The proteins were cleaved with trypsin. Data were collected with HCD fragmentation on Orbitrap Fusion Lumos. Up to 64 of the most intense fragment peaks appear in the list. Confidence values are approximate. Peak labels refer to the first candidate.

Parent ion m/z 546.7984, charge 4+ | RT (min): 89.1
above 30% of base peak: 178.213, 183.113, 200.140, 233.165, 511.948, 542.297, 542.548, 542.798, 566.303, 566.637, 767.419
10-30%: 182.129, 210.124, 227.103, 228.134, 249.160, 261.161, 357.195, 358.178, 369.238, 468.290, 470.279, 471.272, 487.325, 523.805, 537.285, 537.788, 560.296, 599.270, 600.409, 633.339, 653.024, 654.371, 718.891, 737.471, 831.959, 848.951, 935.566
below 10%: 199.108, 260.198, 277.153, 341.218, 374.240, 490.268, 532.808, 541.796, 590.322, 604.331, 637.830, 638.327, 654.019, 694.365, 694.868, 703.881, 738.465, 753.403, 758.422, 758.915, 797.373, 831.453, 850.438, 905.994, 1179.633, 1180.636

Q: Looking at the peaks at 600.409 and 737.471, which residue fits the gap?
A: Subtraction gives 137.062, which matches the residue mass of histidine (H) (137.059).

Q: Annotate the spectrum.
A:
199.11: internal-PT
200.14: a2
210.12: b2-H2O
227.10: internal-PE
228.13: b2
233.17: internal-FL-CO
249.16: internal-LY-CO
260.20: y2
261.16: internal-FL
277.15: internal-LY
341.22: internal-ILN
357.20: b3-H2O
358.18: b3-NH3
369.24: y6++
374.24: y3
468.29: y8++
470.28: b4-H2O
487.33: y4
511.95: y13+++
523.81: y9-H2O++
532.81: y9++
542.30: parent-H2O++++
542.55: parent-NH3++++
542.80: parent-NH3++++ isotope
566.30: y14+++
566.64: y14+++ isotope
590.32: y10++
599.27: internal-PEKDE
600.41: y5
633.34: b5-H2O
653.02: y16+++
654.37: y11++
718.89: y12++
737.47: y6
758.42: y13-H2O++
758.92: y13-NH3++
767.42: y13++
848.95: y14++
935.57: y8
1179.63: y10
1180.64: y10 isotope

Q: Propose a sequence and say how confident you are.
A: QVFLYPEKDEPTHILNIK
Certainty: firm
Could also be: -

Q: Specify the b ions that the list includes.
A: b2.

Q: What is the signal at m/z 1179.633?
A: The annotation at m/z 1179.633 is y10, which stands for the last 10 residues (DEPTHILNIK), charge 1+.

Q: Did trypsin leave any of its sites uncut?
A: 1; cleavage was missed after K8.

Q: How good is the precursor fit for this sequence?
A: Error in ppm: +0.8 (calculated m/z 546.7979).